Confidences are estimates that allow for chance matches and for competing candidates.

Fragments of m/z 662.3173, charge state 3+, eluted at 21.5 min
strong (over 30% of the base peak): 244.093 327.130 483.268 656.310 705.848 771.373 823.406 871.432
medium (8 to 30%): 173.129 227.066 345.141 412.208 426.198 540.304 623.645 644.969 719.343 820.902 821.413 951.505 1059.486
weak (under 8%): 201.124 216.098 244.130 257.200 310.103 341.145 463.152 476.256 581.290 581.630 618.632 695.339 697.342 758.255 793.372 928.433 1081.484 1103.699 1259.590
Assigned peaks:
173.129: internal TV-CO
201.124: internal TV
216.098: a2
227.066: b2-NH3
244.093: b2
244.130: internal DK
257.200: internal KK
327.130: b3-H2O
341.145: internal PQD
345.141: b3
412.208: y7++
426.198: b4-H2O
463.152: internal MSED
476.256: y8++
483.268: y4
540.304: y9++
581.290: y15+++
581.630: y15+++ 13C
656.310: p-H2O+++
697.342: y12-NH3++
705.848: y12++
771.373: y13++
820.902: y14++
823.406: y7
871.432: y15++
951.505: y8
1259.590: b11
Putative peptide: DQTVMSEDKKPQDPNPR, probability 0.99
PTMs: none | Monoisotopic mass: 1983.9320 Da | Mass error: -1.0 ppm | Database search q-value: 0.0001 | Measured neutral mass: 1983.930 Da | Order taken from the database: D1-Q2, S6-D8, Q12-D13, P14-R17

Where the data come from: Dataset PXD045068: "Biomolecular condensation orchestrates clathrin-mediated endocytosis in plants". In terms of species, the sample is from Arabidopsis thaliana. Sample details: strain: PSB-D; material: cell suspension culture. Peptides were produced with trypsin as the protease. The spectra were recorded on Q Exactive.